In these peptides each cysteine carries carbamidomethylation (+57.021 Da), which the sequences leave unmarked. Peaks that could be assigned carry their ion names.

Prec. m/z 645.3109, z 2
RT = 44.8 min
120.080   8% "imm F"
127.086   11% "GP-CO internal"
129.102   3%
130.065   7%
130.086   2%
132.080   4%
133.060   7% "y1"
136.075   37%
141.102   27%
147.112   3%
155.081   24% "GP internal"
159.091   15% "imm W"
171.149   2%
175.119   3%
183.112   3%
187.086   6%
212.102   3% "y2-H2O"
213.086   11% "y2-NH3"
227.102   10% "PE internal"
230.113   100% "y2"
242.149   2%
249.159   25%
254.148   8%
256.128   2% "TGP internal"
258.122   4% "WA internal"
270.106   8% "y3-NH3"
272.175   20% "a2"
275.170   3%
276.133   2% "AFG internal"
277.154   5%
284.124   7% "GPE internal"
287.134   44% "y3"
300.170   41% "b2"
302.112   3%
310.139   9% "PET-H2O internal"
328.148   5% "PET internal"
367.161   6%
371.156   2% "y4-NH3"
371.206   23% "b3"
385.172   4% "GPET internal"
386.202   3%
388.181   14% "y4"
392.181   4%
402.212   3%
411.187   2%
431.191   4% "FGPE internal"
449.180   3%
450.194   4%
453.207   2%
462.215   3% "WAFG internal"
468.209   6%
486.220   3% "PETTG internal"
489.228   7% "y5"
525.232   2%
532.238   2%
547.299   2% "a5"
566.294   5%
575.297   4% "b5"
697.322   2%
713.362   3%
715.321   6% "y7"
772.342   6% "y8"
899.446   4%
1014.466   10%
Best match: IWAFGPETTGPN, 99%
Mods: none; Molecular formula: C60H84N14O18; Matched intensity: 66%; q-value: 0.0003; Protein: Elongation factor 2 (LOS1, Q9ASR1); Species: Arabidopsis thaliana; Observed mass: 1288.607 Da; Cleavage: one end was not made by the enzyme; Order not shown by the fragments: I1-W2, P6-E7

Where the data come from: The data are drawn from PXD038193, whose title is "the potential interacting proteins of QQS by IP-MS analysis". Organism: Arabidopsis thaliana. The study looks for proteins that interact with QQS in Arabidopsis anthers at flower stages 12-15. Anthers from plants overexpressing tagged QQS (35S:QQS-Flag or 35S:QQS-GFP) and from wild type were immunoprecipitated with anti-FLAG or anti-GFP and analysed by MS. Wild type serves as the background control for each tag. The sample: material: anthers; time: flower stage 12-15; genotype: wild type; extract: anti-FLAG immunoprecipitation. Digested with trypsin. Spectra were recorded on LTQ using HCD fragmentation.